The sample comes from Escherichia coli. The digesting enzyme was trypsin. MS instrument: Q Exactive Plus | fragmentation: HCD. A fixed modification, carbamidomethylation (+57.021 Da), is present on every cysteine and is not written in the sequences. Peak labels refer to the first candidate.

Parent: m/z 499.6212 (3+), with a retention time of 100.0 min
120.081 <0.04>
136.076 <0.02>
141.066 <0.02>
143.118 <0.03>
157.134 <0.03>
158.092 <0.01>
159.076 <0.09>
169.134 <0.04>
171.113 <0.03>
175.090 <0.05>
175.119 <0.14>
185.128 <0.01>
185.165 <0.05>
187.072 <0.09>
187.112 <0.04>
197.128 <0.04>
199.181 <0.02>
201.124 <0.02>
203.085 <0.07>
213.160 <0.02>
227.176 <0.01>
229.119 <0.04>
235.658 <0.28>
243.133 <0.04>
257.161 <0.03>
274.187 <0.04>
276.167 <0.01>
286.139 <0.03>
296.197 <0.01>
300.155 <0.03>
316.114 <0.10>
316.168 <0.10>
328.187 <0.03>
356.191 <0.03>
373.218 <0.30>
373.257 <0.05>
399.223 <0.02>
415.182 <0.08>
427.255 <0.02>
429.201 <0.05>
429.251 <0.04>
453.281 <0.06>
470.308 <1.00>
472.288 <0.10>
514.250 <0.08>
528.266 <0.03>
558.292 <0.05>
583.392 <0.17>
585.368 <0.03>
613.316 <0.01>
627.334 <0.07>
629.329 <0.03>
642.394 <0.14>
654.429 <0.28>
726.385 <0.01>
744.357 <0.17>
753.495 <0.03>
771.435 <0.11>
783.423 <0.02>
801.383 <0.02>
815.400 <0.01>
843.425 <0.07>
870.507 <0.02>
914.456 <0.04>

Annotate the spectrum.
143.118 int(VA-CO), 157.134 int(AL-CO), 158.092 y1-NH3, 169.134 int(PV-CO), 171.113 int(VA), 175.090 a2, 175.119 y1, 185.128 int(AL), 197.128 int(PV), 199.181 int(LL-CO), 203.085 b2, 227.176 int(LL), 235.658 y4++, 243.133 int(LE), 257.161 y2-NH3, 274.187 y2, 286.139 int(ADV), 296.197 int(PVV), 316.168 b3, 373.257 y3, 399.223 int(DVAL), 427.255 int(ALLE), 429.251 b4, 453.281 y4-NH3, 470.308 y4, 558.292 b5, 583.392 y5, 629.329 b6, 654.429 y6, 744.357 b7, 753.495 y7, 843.425 b8, 914.456 b9

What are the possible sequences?
MALLEADVALPVVR 99%
Likely co-fragmented peptide: DAEVVLVEGLVPTR/3 at m/z 499.62, with 187.072 b2, 276.167 y2, 316.114 b3, 373.218 y3, 415.182 b4, 472.288 y4, 514.250 b5, 585.368 y5, 627.334 b6, 642.394 y6, 771.435 y7, 870.507 y8